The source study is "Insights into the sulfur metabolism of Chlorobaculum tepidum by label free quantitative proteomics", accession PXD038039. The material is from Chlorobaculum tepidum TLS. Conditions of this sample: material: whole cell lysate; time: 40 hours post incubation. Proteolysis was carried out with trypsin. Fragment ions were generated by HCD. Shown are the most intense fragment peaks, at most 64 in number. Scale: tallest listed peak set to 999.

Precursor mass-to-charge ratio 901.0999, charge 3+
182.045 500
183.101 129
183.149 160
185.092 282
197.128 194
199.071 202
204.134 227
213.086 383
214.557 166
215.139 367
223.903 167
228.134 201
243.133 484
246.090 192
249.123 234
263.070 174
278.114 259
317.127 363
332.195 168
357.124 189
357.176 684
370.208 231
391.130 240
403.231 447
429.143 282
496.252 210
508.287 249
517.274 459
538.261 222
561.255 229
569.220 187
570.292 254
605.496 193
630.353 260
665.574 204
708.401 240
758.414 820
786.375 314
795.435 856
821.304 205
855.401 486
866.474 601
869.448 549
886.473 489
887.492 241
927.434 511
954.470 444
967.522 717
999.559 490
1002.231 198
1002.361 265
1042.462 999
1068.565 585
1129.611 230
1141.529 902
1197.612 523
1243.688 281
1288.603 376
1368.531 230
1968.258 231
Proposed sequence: DM(+15.99)QEDKPPLFDTAETTASSLSVFR (confidence 90%)
Modifications: oxidation on M2; Theoretical neutral mass: 2700.2589 Da; Bond coverage: 9 of 23; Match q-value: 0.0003; Protein: Argininosuccinate lyase (argH, Q8KDJ5); Position in protein: 327-350; Species: Chlorobaculum tepidum; Neutral mass: 2700.278 Da
Ions assigned:
182.045 500 ?
183.101 129 ?
183.149 160 ?
185.092 282 ?
197.128 194 ?
199.071 202 b2-CH4SO
204.134 227 ?
213.086 383 ?
214.557 166 ?
215.139 367 ?
223.903 167 ?
228.134 201 ?
243.133 484 ?
246.090 192 ?
249.123 234 ?
263.070 174 b2
278.114 259 ?
317.127 363 ?
332.195 168 ?
357.124 189 ?
357.176 684 ?
370.208 231 ?
391.130 240 b3
403.231 447 ?
429.143 282 ?
496.252 210 ?
508.287 249 y4
517.274 459 ?
538.261 222 ?
561.255 229 ?
569.220 187 ?
570.292 254 ?
605.496 193 ?
630.353 260 ?
665.574 204 ?
708.401 240 y6
758.414 820 ?
786.375 314 ?
795.435 856 y7
821.304 205 ?
855.401 486 ?
866.474 601 y8
869.448 549 ?
886.473 489 ?
887.492 241 ?
927.434 511 ?
954.470 444 ?
967.522 717 y9
999.559 490 ?
1002.231 198 ?
1002.361 265 ?
1042.462 999 ?
1068.565 585 y10
1129.611 230 ?
1141.529 902 ?
1197.612 523 y11
1243.688 281 ?
1288.603 376 ?
1368.531 230 ?
1968.258 231 ?